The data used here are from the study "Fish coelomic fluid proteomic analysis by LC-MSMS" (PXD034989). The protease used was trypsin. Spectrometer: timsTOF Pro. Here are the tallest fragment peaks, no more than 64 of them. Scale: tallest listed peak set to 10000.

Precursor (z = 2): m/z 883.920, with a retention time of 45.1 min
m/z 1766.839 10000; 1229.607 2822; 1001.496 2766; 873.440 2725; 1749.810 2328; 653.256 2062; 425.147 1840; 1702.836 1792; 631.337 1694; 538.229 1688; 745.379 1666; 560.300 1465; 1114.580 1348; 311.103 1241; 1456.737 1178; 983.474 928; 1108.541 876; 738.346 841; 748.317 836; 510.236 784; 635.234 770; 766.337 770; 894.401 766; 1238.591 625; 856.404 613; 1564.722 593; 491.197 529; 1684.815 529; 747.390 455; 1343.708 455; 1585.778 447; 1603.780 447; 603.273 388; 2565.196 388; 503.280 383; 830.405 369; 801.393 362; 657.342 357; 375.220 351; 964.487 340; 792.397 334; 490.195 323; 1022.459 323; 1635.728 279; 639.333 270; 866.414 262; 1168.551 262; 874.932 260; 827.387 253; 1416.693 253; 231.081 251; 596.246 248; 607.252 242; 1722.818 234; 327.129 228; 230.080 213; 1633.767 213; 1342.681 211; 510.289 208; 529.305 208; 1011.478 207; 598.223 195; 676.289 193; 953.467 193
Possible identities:
* YM[Oxidation]NLDLQQNAGQDLK (prob. 0.99)
Modifications: oxidation on M2
Elemental formula: C74H119N21O27S
Matched intensity: 72%
Cleavages seen: 12 of 14
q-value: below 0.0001
From protein: Carboxylic ester hydrolase (ces3, A0A6P6RBN3)
Protein positions: 514-528
Measured neutral mass: 1765.825 Da
Fragment ions:
m/z 1766.839 10000 precursor; 1229.607 2822 y11; 1001.496 2766 y9; 873.440 2725 y8; 1749.810 2328 unknown; 653.256 2062 b5; 425.147 1840 b3; 1702.836 1792 unknown; 631.337 1694 y6; 538.229 1688 b4; 745.379 1666 y7; 560.300 1465 y5; 1114.580 1348 y10; 311.103 1241 b2; 1456.737 1178 y13; 983.474 928 y9-H2O; 1108.541 876 unknown; 738.346 841 a6; 748.317 836 b6-H2O; 510.236 784 a4; 635.234 770 unknown; 766.337 770 b6; 894.401 766 b7; 1238.591 625 unknown; 856.404 613 y8-NH3; 1564.722 593 unknown; 491.197 529 unknown; 1684.815 529 unknown; 747.390 455 unknown; 1343.708 455 unknown; 1585.778 447 y14-H2O; 1603.780 447 y14; 603.273 388 unknown; 2565.196 388 unknown; 503.280 383 y4; 830.405 369 b7-CH4SO; 801.393 362 unknown; 657.342 357 unknown; 375.220 351 y3; 964.487 340 unknown; 792.397 334 unknown; 490.195 323 internal-M[Oxidation]NLD; 1022.459 323 b8; 1635.728 279 unknown; 639.333 270 unknown; 866.414 262 unknown; 1168.551 262 unknown; 874.932 260 unknown; 827.387 253 unknown; 1416.693 253 unknown; 231.081 251 unknown; 596.246 248 unknown; 607.252 242 unknown; 1722.818 234 unknown; 327.129 228 unknown; 230.080 213 unknown; 1633.767 213 unknown; 1342.681 211 y12; 510.289 208 unknown; 529.305 208 unknown; 1011.478 207 unknown; 598.223 195 unknown; 676.289 193 unknown; 953.467 193 unknown
Probably mixed in: LTLEAEGSTAESAATVSK (2+), giving b6 657.342, b8 801.393, y10 964.487, y12 1108.541